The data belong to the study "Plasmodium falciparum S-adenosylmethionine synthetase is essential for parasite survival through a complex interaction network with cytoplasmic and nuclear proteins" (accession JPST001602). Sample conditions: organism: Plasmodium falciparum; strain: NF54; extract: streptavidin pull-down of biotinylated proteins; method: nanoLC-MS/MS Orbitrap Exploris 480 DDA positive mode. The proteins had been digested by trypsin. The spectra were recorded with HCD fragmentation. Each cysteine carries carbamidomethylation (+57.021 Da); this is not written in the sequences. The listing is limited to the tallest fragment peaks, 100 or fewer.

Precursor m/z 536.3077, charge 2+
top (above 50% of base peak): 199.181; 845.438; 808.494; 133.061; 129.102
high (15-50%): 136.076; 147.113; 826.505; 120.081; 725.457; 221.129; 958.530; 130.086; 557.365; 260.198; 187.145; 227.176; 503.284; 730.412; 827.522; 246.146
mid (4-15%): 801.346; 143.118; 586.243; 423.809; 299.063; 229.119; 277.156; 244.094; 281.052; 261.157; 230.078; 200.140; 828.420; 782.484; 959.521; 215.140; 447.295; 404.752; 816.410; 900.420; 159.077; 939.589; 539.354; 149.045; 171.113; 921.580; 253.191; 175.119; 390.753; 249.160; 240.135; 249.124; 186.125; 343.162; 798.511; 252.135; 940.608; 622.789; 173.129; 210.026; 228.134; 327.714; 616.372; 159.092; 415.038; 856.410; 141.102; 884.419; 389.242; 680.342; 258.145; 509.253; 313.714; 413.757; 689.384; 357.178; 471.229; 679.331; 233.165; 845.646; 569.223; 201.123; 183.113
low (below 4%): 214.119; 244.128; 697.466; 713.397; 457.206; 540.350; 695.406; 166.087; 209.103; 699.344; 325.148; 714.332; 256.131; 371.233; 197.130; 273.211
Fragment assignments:
147.113 → y1 +K
260.198 → y2 +I
389.242 → y3 +E
503.284 → y4 +N
616.372 → y5 +I
730.412 → y6 +N
845.438 → y7 +D
958.530 → y8 +I
227.176 → b2 +II
129.102 → y1-H2O
130.086 → y1-NH3
371.233 → y3-H2O
828.420 → y7-NH3
199.181 → a2
343.162 → IDN internal
357.178 → INE internal
457.206 → DNIN internal
Suggested sequence: IIDNINEIK (prob. 0.99)
Modified residues: none; Theoretical neutral mass: 1070.5972 Da; Share of listed intensity explained: 34%; Bond coverage: 8 of 8; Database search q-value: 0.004; Order not fixed by the main ion series: none